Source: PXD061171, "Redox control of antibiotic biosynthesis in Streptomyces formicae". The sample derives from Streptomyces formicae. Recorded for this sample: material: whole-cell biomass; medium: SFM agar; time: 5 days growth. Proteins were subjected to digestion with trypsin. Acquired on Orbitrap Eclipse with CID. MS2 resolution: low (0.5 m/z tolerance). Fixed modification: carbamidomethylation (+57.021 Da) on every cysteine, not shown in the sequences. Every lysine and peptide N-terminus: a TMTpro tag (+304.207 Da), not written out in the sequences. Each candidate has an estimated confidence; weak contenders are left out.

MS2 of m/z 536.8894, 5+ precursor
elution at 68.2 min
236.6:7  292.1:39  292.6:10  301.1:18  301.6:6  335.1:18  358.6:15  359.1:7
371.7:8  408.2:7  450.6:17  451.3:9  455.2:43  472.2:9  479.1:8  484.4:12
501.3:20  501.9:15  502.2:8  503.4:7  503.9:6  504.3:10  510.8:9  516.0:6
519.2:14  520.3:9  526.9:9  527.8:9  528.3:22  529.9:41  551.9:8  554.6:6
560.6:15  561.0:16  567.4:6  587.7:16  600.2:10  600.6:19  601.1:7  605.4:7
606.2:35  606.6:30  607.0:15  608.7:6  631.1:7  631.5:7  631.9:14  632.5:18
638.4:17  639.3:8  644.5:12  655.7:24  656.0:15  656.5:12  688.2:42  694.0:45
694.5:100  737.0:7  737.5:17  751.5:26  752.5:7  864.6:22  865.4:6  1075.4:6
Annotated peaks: y3++ 236.6; y4++ 301.1; y2 335.1; y3-NH3 455.2; y3 472.2; b6++ 501.3; b7++ 551.9; b2 567.4; b8++ 587.7; y12+++ 606.2; b3 638.4; b3 isotope 639.3; b12+++ 656.0; b13+++ 694.5; b4 751.5; b4 isotope 752.5; b5 864.6; b5 isotope 865.4; y8 1075.4
Call: YVALIHTAKPFDN(+0.98)EHCR [very strong, 98%]
Mods: deamidation on N13
Theoretical neutral mass: 2679.4088 Da
Precursor mass error: +0.7 ppm
Bond coverage: 12 of 16
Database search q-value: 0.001
Protein: Oligopeptide ABC transporter, periplasmic oligopeptide-binding protein OppA (KY5_5630, A0A291QGG7)
Neutral mass: 2679.411 Da